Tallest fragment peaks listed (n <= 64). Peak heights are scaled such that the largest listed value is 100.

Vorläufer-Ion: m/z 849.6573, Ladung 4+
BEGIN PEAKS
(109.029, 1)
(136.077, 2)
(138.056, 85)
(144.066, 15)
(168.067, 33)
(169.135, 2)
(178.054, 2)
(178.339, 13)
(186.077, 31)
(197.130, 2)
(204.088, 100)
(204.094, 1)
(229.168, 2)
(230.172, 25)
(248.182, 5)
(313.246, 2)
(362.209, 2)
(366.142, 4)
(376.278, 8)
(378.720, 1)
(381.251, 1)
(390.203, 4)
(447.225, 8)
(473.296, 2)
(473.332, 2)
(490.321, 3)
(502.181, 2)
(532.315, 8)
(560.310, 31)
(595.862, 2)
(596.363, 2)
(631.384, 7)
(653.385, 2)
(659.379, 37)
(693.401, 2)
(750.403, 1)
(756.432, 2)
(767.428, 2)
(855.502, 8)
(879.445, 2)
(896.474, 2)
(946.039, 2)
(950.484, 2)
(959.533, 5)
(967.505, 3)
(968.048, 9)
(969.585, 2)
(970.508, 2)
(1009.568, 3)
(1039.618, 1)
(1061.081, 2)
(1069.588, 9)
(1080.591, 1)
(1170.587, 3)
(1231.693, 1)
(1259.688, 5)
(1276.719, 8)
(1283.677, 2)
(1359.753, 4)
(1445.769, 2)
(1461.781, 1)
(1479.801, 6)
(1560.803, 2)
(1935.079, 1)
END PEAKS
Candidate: [+229.1629]-C[+57.0215]GLVPVLAENYN[+1460.5288]K[+229.1629]
Confidence: 90%
PTMs: a TMT 6/10/11-plex tag on the N-terminus, carbamidomethylation on C1, an N-glycan of composition HexNAc4Hex4 on N12 and a TMT 6/10/11-plex tag on K13 | Theoretical neutral mass: 3394.5989 Da | Matched intensity: 87% | Protein: Serotransferrin (TF, P02787) | Position in protein: 421-433
Peaks accounted for:
BEGIN PEAKS
(109.029, 1) = unknown
(136.077, 2) = imm(Y)
(138.056, 85) = oxonium HexNAc fragment
(144.066, 15) = oxonium HexNAc fragment
(168.067, 33) = oxonium HexNAc-2H2O
(169.135, 2) = VP-CO internal
(178.054, 2) = unknown
(178.339, 13) = unknown
(186.077, 31) = oxonium HexNAc-H2O
(197.130, 2) = VP internal
(204.088, 100) = oxonium HexNAc
(204.094, 1) = unknown
(229.168, 2) = unknown
(230.172, 25) = tag ion
(248.182, 5) = unknown
(313.246, 2) = unknown
(362.209, 2) = a1+
(366.142, 4) = oxonium HexHexNAc
(376.278, 8) = y1+
(378.720, 1) = unknown
(381.251, 1) = PVLA internal
(390.203, 4) = b1+
(447.225, 8) = b2+
(473.296, 2) = y2-NH3+
(473.332, 2) = unknown
(490.321, 3) = y2+
(502.181, 2) = unknown
(532.315, 8) = a3+
(560.310, 31) = b3+
(595.862, 2) = unknown
(596.363, 2) = unknown
(631.384, 7) = a4+
(653.385, 2) = y3+
(659.379, 37) = b4+
(693.401, 2) = unknown
(750.403, 1) = y4-NH3+
(756.432, 2) = b5+
(767.428, 2) = y4+
(855.502, 8) = b6+
(879.445, 2) = y5-NH3+
(896.474, 2) = y5+
(946.039, 2) = unknown
(950.484, 2) = y6-NH3+
(959.533, 5) = unknown
(967.505, 3) = y6+
(968.048, 9) = Y0++
(969.585, 2) = unknown
(970.508, 2) = unknown
(1009.568, 3) = unknown
(1039.618, 1) = b8+
(1061.081, 2) = unknown
(1069.588, 9) = Y1++
(1080.591, 1) = y7+
(1170.587, 3) = unknown
(1231.693, 1) = unknown
(1259.688, 5) = y9-NH3+
(1276.719, 8) = y9+
(1283.677, 2) = unknown
(1359.753, 4) = unknown
(1445.769, 2) = b11+
(1461.781, 1) = unknown
(1479.801, 6) = unknown
(1560.803, 2) = unknown
(1935.079, 1) = Y0+
END PEAKS

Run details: Species listed for the study: Homo sapiens and Rattus norvegicus. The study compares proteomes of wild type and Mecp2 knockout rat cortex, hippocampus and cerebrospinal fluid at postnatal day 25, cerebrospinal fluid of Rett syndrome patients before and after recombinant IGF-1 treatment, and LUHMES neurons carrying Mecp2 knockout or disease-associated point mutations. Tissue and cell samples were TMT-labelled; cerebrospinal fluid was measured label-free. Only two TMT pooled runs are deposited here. Digestion: trypsin. MS/MS on Orbitrap Fusion Lumos, fragmentation by HCD.